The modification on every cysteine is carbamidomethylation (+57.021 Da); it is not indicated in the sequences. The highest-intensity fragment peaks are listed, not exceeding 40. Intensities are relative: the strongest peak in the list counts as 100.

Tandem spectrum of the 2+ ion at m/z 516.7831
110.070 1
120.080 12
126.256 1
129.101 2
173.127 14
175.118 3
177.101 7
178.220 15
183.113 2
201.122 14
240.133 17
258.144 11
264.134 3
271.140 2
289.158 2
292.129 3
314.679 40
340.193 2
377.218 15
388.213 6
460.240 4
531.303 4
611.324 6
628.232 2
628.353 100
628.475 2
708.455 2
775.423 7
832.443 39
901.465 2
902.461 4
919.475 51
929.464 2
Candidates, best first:
* ISGFPK[+114.0429]NR (0.85)
* LSGFPK[+114.0429]NR (0.15)
Modifications: a diglycine remnant of ubiquitin on K6; Molecular formula: C45H73N15O13; Explained intensity: 86%; Backbone bonds with an ion: 7 of 7; Neutral mass: 1031.552 Da; Order taken from the database: none
Labelled peaks, taking the likeliest candidate: F immonium 120.08 | a2 173.13 | y1 175.12 | b2-H2O 183.11 | b2 201.12 | b3-H2O 240.13 | b3 258.14 | y2 289.16 | internal SGF 292.13 | y4^2 314.68 | y5^2 388.21 | y7^2 460.24 | y3 531.30 | y4-NH3 611.32 | y4 628.35 | y5 775.42 | y6 832.44 | y7-H2O 901.47 | y7-NH3 902.46 | y7 919.48

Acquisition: Origin (species): Homo sapiens. Experimental condition: strain: HEK293T; material: cells; genotype: mysterin RING finger and ATPase mutant (H4014N/K2426A/K2775A) overexpression; extract: K-ε-GG ubiquitin remnant peptide enrichment. Cleaved with trypsin. The fragmentation method was HCD, and the measurements were made on Orbitrap Fusion Lumos.